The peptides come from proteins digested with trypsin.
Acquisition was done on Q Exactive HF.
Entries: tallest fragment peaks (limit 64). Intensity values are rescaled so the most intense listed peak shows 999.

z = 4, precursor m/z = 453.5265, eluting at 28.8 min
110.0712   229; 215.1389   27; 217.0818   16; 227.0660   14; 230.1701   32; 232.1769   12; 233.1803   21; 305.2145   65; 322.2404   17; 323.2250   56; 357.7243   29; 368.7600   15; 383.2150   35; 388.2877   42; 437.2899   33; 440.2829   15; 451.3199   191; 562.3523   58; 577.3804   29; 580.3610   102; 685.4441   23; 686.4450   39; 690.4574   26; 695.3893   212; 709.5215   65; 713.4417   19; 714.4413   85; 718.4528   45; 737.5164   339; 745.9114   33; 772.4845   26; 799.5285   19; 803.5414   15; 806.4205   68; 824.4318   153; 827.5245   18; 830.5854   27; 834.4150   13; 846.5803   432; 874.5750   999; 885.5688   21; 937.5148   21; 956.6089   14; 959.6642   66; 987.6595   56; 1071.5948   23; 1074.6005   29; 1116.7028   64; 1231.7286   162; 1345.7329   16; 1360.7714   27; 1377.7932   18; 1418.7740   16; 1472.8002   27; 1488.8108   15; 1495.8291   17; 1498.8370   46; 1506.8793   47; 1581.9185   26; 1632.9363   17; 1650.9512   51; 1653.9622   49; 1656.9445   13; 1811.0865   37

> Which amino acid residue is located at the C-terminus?
That is lysine (K).

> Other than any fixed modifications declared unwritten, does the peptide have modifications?
Yes, namely a TMTpro tag on the N-terminus, a TMTpro tag on K1 and a TMTpro tag on K7.

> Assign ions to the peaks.
451.32  y(1)
580.36  y(2)
695.39  y(3)
824.43  y(4)
937.51  y(5)
737.52  b(1)
874.58  b(2)
987.66  b(3)
1116.70  b(4)
1231.73  b(5)
1360.77  b(6)
562.35  y(2)-H2O
806.42  y(4)-H2O
709.52  a(1)
846.58  a(2)
959.66  a(3)
1811.09  p
110.07  Imm-H
305.21  intact tag

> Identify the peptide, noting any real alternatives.
[TMTpro]-K[TMTpro]HIEDEK[TMTpro]
Chance of being right: 0.99

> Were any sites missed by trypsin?
The chain stayed uncut after K1, which makes 1.

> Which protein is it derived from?
Branched-chain alpha-ketoacid dehydrogenase kinase (Bckdk, Q00972), residues 178 to 184.

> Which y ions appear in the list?
y1, y2, y3, y4 and y5.